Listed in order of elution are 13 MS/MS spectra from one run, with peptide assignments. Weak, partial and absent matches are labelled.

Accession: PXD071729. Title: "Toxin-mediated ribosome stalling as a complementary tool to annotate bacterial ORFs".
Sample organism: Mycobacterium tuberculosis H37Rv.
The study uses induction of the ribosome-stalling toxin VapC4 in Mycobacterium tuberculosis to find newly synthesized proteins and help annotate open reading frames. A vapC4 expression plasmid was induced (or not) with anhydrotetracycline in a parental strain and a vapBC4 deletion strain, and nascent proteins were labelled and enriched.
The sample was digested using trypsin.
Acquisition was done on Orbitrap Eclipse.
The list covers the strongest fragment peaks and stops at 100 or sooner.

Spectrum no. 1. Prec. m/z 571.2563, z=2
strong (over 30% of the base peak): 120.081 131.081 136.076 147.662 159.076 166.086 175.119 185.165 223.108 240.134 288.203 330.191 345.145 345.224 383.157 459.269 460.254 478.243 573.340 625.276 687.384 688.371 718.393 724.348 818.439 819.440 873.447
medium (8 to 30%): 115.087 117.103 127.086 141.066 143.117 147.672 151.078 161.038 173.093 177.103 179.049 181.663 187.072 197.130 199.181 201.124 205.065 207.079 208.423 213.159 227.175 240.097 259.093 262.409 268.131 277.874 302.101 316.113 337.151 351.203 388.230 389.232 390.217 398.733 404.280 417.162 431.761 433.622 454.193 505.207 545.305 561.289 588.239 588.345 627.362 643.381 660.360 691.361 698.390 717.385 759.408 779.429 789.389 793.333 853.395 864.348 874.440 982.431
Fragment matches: 175.119 y1; 478.243 y4; 625.276 y5; 724.348 y6; 853.395 y7; 982.431 y8; 159.076 b2; 417.162 b4; 789.389 y7-CH4SO; 141.066 b2-H2O; 131.081 a2
Match: SAEEVM[+15.9949]AMTR selected as M+1
P(correct): 0.85

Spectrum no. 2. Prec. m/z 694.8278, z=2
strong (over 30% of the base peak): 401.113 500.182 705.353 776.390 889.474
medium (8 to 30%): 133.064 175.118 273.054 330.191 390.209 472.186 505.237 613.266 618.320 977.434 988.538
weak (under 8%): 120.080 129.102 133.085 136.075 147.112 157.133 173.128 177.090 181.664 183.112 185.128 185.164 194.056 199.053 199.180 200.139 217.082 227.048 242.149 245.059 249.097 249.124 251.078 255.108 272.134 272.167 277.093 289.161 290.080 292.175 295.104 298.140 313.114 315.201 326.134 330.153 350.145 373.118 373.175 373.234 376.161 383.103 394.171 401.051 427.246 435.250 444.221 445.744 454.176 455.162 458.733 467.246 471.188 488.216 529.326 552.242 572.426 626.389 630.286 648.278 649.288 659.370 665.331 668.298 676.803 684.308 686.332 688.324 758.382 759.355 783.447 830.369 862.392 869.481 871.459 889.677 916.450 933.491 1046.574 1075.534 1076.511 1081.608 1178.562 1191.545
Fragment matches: 175.118 y1; 289.161 y2; 390.209 y3; 505.237 y4; 618.320 y5; 705.353 y6; 776.390 y7; 889.474 y8; 988.538 y9; 273.054 b2; 401.113 b3; 500.182 b4; 613.266 b5; 684.308 b6; 272.134 y2-NH3; 688.324 y6-NH3; 758.382 y7-H2O; 759.355 y7-NH3; 871.459 y8-H2O; 383.103 b3-H2O; 245.059 a2; 373.118 a3; 472.186 a4; 157.133 internal-LA-CO; 185.128 internal-LA; 217.082 internal-DT
Match: C[+39.9949]EQVLASIDTNR
P(correct): 0.75

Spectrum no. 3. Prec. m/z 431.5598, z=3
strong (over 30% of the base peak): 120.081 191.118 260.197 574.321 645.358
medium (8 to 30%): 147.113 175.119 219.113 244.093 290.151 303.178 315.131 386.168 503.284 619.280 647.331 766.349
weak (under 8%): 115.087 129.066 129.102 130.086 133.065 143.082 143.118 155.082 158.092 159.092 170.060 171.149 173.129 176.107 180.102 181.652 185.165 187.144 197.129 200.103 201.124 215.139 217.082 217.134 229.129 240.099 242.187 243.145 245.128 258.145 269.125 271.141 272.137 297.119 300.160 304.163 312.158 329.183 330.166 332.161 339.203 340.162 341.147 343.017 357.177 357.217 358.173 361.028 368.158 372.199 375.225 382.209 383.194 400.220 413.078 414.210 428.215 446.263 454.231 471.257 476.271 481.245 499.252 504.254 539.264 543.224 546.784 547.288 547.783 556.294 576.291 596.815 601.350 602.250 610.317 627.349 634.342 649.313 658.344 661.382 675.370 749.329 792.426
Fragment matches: 147.113 y1; 260.197 y2; 375.225 y3; 446.263 y4; 503.284 y5; 574.321 y6; 645.358 y7; 792.426 y8; 129.066 b2; 129.102 y1-H2O; 130.086 y1-NH3; 242.187 y2-H2O; 357.217 y3-H2O; 627.349 y7-H2O; 158.092 a3; 115.087 internal-AA-CO; 143.082 internal-AA; 191.118 internal-AF-CO; 200.103 internal-AAG; 219.113 internal-AF; 244.093 internal-AGD; 271.141 internal-AAGA; 290.151 internal-AFA; 315.131 internal-AGAD; 357.177 internal-GADI; 120.081 Imm-F
Match: GAGDKAFAAGADIK selected as M+1
P(correct): 0.99

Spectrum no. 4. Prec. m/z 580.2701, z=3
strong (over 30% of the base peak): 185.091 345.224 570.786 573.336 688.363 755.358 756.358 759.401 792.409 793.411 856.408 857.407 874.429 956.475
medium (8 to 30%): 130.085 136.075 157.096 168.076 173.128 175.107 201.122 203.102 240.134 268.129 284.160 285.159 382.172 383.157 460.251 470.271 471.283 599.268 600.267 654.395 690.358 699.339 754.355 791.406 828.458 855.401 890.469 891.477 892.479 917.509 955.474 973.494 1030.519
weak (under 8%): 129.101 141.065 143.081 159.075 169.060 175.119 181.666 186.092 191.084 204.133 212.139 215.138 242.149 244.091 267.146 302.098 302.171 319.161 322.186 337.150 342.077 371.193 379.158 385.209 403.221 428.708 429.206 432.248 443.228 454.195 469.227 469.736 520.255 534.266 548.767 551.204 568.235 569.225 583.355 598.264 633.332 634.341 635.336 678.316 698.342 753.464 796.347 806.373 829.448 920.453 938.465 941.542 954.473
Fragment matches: 204.133 y2; 319.161 y3; 432.248 y4; 678.316 y6; 806.373 y7; 371.193 b3; 129.101 y1-H2O; 130.085 y1-NH3; 215.138 a2; 136.075 Imm-Y
Match: LEQINDGYQDMLN[+0.9840]GK
P(correct): 0.35

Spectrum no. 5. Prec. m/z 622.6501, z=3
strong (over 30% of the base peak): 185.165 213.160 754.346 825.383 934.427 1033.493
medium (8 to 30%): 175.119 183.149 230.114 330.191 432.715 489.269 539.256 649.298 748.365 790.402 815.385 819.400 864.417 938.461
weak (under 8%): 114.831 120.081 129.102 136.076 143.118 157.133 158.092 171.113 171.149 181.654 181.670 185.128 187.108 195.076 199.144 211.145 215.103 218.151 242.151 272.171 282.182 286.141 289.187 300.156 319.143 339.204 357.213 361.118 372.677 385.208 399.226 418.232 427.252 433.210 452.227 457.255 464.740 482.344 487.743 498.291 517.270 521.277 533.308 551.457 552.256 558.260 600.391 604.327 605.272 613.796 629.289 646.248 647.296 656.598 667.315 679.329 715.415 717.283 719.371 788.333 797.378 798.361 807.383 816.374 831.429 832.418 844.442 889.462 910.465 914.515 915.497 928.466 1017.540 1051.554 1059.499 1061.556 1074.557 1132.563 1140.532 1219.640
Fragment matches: 175.119 y1; 452.227 y3; 539.256 y4; 667.315 y5; 754.346 y6; 825.383 y7; 938.461 y8; 1051.554 y9; 1219.640 y11; 230.114 b2; 647.296 b6; 815.385 b8; 928.466 b9; 158.092 y1-NH3; 649.298 y5-H2O; 807.383 y7-H2O; 517.270 y9-H2O^2; 629.289 b6-H2O; 797.378 b8-H2O; 798.361 b8-NH3; 910.465 b9-H2O; 282.182 internal-PAL
Match: TQTTQSPALIASQSSW[+3.9949]R
P(correct): 0.85

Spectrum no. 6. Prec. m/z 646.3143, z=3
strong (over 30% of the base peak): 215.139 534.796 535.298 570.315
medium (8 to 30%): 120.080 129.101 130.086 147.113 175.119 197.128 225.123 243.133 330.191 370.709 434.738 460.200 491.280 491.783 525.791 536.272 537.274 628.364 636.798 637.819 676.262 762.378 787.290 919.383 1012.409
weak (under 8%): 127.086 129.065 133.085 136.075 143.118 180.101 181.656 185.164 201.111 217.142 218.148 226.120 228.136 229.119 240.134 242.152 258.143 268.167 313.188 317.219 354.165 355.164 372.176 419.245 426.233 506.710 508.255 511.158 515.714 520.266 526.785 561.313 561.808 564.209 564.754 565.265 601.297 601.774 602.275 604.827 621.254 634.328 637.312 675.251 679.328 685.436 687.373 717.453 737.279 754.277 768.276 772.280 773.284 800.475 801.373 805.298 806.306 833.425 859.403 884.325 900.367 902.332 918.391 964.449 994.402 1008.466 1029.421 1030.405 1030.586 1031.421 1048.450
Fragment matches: 147.113 y1; 218.148 y2; 634.328 y6; 762.378 y8; 833.425 y9; 565.265 y18^3; 129.065 b2; 242.152 b3; 313.188 b4; 129.101 y1-H2O; 130.086 y1-NH3
Match: AGLAAADTGLNM[+15.9949]AGAAVDMAK selected as M+2
P(correct): 0.35
Also possible: AGLAAADTGLN[+0.9840]M[+15.9949]AGAAVDMAK selected as M+1 (prob. 0.20)

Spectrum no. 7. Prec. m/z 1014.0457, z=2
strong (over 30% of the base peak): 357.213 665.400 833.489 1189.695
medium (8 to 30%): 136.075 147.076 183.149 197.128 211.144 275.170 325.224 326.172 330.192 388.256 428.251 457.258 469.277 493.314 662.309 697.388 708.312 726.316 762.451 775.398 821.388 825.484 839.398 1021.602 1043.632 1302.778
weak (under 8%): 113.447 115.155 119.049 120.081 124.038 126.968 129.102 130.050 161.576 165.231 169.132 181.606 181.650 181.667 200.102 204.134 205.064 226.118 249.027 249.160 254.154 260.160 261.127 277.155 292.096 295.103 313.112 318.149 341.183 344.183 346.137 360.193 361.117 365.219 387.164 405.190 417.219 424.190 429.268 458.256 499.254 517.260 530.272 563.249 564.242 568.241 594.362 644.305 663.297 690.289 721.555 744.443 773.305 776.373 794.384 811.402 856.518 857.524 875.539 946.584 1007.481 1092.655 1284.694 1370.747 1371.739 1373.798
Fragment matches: 204.134 y2; 275.170 y3; 388.256 y4; 857.524 y8; 1284.694 y12; 1371.739 y13; 344.183 b3; 457.258 b4; 129.102 y1-H2O; 197.128 b2-H2O; 326.172 b3-H2O; 429.268 a4
Match: LTEIAQSGNQQIN[+0.9840]QILAGK
P(correct): 0.25
Also possible: LTEIAQSGN[+0.9840]QQINQILAGK (prob. 0.15); LTEIAQSGNQQINQ[+0.9840]ILAGK (prob. 0.05); LTEIAQSGNQ[+0.9840]QINQILAGK (prob. 0.05)

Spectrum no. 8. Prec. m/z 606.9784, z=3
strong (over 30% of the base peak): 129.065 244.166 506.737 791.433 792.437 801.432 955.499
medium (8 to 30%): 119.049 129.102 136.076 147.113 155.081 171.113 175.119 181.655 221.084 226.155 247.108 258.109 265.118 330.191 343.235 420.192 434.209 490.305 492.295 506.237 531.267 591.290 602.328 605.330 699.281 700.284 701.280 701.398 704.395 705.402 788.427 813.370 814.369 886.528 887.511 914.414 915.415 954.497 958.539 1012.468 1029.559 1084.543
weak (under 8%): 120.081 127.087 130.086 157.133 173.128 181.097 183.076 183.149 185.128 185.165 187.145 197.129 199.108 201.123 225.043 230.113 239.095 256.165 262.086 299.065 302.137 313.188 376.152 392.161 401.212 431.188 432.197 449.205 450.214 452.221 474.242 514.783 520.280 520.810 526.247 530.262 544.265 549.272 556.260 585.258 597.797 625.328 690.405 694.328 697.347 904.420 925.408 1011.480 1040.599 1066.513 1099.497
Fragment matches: 147.113 y1; 591.290 y5; 801.432 y7; 401.212 y7^2; 514.783 y9^2; 544.265 b5; 904.420 b8; 129.102 y1-H2O; 130.086 y1-NH3; 183.076 b2-H2O; 526.247 b5-H2O; 625.328 b6-H2O; 302.137 a3
Match: EAETIVM[+15.9949]NLPIC[+57.0215]GQVK selected as M+1
P(correct): 0.50

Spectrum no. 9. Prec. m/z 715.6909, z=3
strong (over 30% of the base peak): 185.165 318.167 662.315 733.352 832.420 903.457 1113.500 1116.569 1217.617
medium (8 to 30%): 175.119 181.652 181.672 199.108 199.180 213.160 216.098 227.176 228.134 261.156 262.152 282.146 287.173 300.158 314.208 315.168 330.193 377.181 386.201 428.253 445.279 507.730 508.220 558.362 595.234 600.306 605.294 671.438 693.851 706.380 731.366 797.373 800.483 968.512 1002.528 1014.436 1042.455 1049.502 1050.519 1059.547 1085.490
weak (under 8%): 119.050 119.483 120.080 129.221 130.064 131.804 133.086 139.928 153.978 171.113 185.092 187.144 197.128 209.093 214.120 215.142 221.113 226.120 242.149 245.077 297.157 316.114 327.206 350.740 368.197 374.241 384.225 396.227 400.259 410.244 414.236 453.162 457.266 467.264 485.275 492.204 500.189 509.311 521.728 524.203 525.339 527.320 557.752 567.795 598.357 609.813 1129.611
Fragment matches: 261.156 y3; 374.241 y4; 445.279 y5; 558.362 y6; 671.438 y7; 800.483 y8; 1129.611 y11; 797.373 b8; 428.253 y5-NH3; 209.093 b2-H2O; 453.162 b4-H2O; 524.203 b5-H2O; 595.234 b6-H2O; 199.108 a2
Match: EPDEAALAAM[+15.9949]SNQELLALGGK selected as M+1
P(correct): 0.90

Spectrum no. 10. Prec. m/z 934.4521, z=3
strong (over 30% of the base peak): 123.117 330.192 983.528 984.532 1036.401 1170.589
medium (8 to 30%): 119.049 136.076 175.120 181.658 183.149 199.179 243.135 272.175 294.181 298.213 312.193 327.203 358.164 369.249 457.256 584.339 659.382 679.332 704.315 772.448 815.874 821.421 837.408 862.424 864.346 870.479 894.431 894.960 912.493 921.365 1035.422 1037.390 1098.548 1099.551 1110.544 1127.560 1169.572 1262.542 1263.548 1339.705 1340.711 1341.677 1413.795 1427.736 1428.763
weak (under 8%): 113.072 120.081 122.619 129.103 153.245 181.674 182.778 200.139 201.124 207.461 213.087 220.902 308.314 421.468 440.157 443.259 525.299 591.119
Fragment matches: 175.120 y1; 704.315 y6; 864.346 y7; 921.365 y8; 1035.422 y9; 1262.542 y11; 243.135 b2; 358.164 b3; 1127.560 b10; 1110.544 b10-NH3; 1263.548 y11 iso1
Match: LEDINSQLDVPITVNINGC[+57.0215]PNSC[+57.0215]AR selected as M+2
P(correct): 0.80
Also possible: LEDINSQLDVPITVNIN[+0.9840]GC[+57.0215]PNSC[+57.0215]AR selected as M+1 (prob. 0.10)

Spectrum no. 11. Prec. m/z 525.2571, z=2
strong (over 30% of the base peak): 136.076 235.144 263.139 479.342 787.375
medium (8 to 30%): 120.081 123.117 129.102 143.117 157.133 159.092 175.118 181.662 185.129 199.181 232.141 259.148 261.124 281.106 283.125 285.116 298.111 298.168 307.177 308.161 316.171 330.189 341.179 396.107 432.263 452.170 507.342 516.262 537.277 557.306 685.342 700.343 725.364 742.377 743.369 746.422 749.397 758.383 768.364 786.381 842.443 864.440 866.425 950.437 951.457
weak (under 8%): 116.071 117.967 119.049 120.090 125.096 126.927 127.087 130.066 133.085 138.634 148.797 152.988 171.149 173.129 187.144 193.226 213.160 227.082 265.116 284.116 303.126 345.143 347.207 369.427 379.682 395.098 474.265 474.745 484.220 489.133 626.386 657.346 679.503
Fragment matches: 175.118 y1; 347.207 y3; 537.277 y4; 700.343 y5; 787.375 y6; 950.437 y7; 263.139 b2; 235.144 a2; 136.076 Imm-Y; 159.092 Imm-W
Match: VYSYW[+3.9949]ATR
P(correct): 0.90

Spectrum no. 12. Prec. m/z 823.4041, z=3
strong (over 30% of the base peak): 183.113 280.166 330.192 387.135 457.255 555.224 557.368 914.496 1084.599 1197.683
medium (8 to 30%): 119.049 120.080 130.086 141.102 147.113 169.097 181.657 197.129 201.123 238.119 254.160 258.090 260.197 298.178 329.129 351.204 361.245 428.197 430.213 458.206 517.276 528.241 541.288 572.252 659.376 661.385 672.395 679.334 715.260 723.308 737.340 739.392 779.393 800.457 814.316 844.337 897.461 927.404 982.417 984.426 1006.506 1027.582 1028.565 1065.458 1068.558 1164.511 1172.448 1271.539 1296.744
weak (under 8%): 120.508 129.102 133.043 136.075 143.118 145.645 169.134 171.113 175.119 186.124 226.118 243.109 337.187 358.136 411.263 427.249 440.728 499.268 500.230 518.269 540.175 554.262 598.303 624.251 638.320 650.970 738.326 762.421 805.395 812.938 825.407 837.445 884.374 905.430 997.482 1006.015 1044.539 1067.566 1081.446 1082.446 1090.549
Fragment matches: 147.113 y1; 260.197 y2; 361.245 y3; 557.368 y5; 672.395 y6; 800.457 y7; 914.496 y8; 1027.582 y9; 1084.599 y10; 1197.683 y11; 1296.744 y12; 812.938 y15^2; 1006.015 y18^2; 458.206 b4; 844.337 b7; 1172.448 b10; 1271.539 b11; 129.102 y1-H2O; 130.086 y1-NH3; 897.461 y8-NH3; 1067.566 y10-NH3; 997.482 y18-NH3^2; 430.213 a4; 280.166 internal-PVT-H2O; 298.178 internal-PVT; 329.129 internal-APC[+57.0215]; 358.136 internal-NQD; 387.135 internal-PC[+57.0215]E; 411.263 internal-PVTI; 428.197 internal-PAC[+57.0215]V; 555.224 internal-PC[+57.0215]EPA; 598.303 internal-PAC[+57.0215]VLG; 715.260 internal-PC[+57.0215]EPAC[+57.0215]; 133.043 Imm-C(cam)
Match: LC[+57.0215]P[+15.9949]APC[+57.0215]EPAC[+57.0215]VLGINQDPVTIK
P(correct): 0.70

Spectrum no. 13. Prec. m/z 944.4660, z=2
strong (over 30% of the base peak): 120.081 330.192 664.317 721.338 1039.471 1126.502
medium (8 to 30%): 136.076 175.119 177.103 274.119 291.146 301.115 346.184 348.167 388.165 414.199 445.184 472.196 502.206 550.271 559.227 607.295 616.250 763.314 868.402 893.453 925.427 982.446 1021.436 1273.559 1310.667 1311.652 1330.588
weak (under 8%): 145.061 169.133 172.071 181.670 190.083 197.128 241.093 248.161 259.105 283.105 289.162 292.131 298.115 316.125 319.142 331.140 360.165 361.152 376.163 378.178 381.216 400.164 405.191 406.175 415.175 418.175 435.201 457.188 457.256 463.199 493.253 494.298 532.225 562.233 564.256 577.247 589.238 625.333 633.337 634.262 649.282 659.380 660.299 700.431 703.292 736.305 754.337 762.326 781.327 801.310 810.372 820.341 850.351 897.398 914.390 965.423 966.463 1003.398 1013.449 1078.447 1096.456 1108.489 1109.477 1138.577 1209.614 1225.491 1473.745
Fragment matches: 381.216 y3; 494.298 y4; 625.333 y5; 1138.577 y10; 1209.614 y11; 1310.667 y12; 1473.745 y13; 301.115 b3; 414.199 b4; 283.105 b3-H2O; 660.299 b6-H2O; 145.061 a2; 136.076 Imm-Y
Match: N[+0.9840]GQLYTAVDADLMLAYK selected as M+1
P(correct): 0.55
Also possible: NGQ[+0.9840]LYTAVDADLMLAYK selected as M+1 (prob. 0.10)